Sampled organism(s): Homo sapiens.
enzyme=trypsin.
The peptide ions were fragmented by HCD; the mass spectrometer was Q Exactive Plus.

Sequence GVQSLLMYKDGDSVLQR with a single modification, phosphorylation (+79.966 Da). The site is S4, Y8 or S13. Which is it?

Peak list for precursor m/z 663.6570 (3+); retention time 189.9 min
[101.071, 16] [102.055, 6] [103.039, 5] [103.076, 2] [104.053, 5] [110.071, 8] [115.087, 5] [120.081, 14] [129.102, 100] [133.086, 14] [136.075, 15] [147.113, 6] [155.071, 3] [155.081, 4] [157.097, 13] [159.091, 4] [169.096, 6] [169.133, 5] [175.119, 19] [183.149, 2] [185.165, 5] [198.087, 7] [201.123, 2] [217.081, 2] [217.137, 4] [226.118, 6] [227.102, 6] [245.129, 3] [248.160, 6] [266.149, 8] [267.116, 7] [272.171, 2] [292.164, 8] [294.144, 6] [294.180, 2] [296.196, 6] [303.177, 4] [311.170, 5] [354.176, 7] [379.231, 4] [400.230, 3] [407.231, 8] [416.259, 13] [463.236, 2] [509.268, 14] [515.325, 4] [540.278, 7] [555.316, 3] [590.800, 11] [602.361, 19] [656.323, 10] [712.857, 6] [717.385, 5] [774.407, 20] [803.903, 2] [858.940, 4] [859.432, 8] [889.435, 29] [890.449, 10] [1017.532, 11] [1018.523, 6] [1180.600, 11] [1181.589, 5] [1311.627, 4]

The modification resides on S4; written in full, GVQS(+79.97)LLMYKDGDSVLQR. Evidence: y10 2+ at 590.800, y11 2+ at 656.323 and y10 at 1180.600. Fits S4. Does not fit Y8. On the basis of y5 at 602.361, y7 at 774.407 and y8 at 889.435, the site that fits is S4, not S13.

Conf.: 0.99
Fragment ions: y1 (175.119) | y2 (303.177) | y3 (416.259) | y4 (515.325) | y5 (602.361) | y6 (717.385) | y7 (774.407) | y8 (889.435) | y9 (1017.532) | y9 2+ (509.268) | y10 (1180.600) | y10 2+ (590.800) | y11 (1311.627) | y11 2+ (656.323) | y12 2+ (712.857) | b2 (157.097) | y14-H3PO4 2+ (803.903) | b4-H3PO4 (354.176) | b16-H3PO4 2+ (858.940) | a2 (129.102) | int(LM-CO) (217.137) | int(LM) (245.129) | int(YK) (292.164) | imm(Q) (101.071) | imm(M) (104.053) | imm(Y) (136.075)